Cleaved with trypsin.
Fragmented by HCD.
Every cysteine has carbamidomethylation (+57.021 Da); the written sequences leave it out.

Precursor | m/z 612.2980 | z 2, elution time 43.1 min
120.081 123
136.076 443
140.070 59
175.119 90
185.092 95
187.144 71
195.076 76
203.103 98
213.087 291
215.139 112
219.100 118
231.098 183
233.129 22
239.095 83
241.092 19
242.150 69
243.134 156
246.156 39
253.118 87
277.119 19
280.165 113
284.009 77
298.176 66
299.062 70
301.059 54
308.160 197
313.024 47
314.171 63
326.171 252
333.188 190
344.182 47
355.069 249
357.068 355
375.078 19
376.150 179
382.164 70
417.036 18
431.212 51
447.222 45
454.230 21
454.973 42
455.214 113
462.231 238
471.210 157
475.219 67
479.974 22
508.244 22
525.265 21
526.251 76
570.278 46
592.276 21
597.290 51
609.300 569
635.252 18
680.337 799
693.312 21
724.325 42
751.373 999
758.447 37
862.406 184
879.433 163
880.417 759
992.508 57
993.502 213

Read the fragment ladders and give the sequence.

Precursor m/z 612.2980 at 2+ works out to 1222.581 Da neutral mass.

y ladder, starting at 19.018 for water plus a proton, read from the C-terminus:
y1 175.119: +156.101 = R
y2 246.156: +71.037 = A
y3 333.188: +87.032 = S
y4 462.231: +129.043 = E
y5 609.300: +147.069 = F
y6 680.337: +71.037 = A
y7 751.373: +71.036 = A
y8 880.417: +129.044 = a mass that would fit E
y9 993.502: +113.085 = L/I
From the final y ion to the whole peptide (MH+): 230.09 = a gap that fits E + T (order open)

In the b series, reading runs from the N-terminus and begins at a proton (1.007):
b2 231.098: +230.091 = a gap that fits E + T, or M + V (order open)
b3 344.182: +113.084 = L/I

The steps fix {230.091}L{129.044}AAFESAR, where a mass stands for residues that they leave open. Leu and Ile weigh the same, so both are written L.

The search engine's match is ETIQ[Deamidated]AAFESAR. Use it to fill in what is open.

ET weighs 230.090, for the gap of 230.091.
Q[Deamidated] weighs 129.043, for the gap of 129.044.
Calculated mass 1222.583 Da; observed 1222.581 Da.

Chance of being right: 0.99
What each peak is:
  120.081 imm. F
  175.119 y1
  187.144 TI-CO internal
  203.103 a2
  213.087 b2-H2O
  215.139 TI internal
  231.098 b2
  243.134 IQ[Deamidated] internal
  246.156 y2
  277.119 FE internal
  314.171 IQ[Deamidated]A internal
  326.171 b3-H2O
  333.188 y3
  344.182 b3
  455.214 b4-H2O
  462.231 y4
  526.251 b5-H2O
  592.276 y5-NH3
  597.290 b6-H2O
  609.300 y5
  680.337 y6
  751.373 y7
  862.406 y8-H2O
  880.417 y8
  993.502 y9